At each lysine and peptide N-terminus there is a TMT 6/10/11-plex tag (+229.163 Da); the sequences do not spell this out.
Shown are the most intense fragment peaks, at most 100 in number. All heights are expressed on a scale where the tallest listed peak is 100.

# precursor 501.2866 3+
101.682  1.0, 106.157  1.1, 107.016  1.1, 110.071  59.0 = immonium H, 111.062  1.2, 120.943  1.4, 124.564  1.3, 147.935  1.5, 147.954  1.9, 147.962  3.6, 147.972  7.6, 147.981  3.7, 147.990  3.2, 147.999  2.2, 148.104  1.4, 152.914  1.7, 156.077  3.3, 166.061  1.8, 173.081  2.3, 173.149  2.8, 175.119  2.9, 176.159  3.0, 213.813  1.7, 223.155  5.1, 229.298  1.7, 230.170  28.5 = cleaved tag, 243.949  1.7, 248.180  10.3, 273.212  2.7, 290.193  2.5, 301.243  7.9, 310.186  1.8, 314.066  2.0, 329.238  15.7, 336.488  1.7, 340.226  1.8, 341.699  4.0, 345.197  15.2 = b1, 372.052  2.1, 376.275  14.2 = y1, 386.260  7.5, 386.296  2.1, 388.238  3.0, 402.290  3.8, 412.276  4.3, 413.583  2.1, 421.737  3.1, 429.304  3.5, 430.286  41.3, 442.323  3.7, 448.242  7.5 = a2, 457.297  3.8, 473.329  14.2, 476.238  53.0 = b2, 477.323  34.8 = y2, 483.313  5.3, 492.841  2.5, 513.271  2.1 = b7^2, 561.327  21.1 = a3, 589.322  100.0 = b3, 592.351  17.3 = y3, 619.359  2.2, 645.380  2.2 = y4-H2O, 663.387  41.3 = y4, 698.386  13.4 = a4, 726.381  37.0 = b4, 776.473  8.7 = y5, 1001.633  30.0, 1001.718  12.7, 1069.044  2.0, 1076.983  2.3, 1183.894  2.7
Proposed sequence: DMIHIADTK
Match confidence: 99%
Calculated monoisotopic mass: 1500.8376 Da
Mass error: +0.2 ppm
Intensity explained: 63%
Bond coverage: 8 of 8
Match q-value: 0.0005
Precursor neutral mass: 1500.838 Da

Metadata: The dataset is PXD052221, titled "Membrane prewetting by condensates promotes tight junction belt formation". The origin of the sample is Canis lupus familiaris. Recorded for this sample: strain: MDCK-II. Proteins were digested with trypsin. MS instrument: Orbitrap Fusion Lumos.